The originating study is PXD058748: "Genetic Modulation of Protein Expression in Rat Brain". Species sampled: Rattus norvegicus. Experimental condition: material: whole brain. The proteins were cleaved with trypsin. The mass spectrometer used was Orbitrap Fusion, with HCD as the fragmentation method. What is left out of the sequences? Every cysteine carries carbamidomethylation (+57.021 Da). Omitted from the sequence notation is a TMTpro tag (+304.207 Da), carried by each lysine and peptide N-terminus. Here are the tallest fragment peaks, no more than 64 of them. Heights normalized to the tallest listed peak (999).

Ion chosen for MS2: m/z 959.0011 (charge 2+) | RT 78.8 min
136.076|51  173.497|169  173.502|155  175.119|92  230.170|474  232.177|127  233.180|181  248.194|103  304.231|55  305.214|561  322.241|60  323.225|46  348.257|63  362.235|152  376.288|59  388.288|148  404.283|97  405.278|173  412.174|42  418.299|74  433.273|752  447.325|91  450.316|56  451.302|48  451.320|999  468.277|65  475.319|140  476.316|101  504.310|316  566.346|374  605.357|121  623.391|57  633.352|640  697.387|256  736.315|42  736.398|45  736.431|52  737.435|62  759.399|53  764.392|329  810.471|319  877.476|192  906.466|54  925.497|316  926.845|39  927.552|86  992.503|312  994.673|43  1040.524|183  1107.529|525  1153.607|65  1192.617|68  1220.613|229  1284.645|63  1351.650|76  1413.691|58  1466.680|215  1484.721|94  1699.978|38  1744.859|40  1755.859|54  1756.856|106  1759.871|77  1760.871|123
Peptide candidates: {"QAEMLDDLMDK": 0.99}
PTMs: only the fixed ones; Formula: C69[13C]14H139N15[15N]4O27S2; Monoisotopic mass: 1915.9880 Da; Precursor mass error: -0.2 ppm; Share of listed intensity explained: 68%; Backbone bonds with an ion: 10 of 10; Protein match: Adenylate kinase 2, mitochondrial (Ak2, P29410); Residues: 107-117; Neutral mass: 1915.988 Da; Order not fixed by the main ion series: none
What each peak is: y1 (451.320), y2 (566.346), y3 (697.387), y4 (810.471), y5 (925.497), y6 (1040.524), y7 (1153.607), y8 (1284.645), y9 (1413.691), y10 (1484.721), b1 (433.273), b2 (504.310), b3 (633.352), b4 (764.392), b5 (877.476), b6 (992.503), b7 (1107.529), b8 (1220.613), b9 (1351.650), b10 (1466.680), a1 (405.278), a2 (476.316), a3 (605.357), a4 (736.398), a8 (1192.617), whole tag (305.214)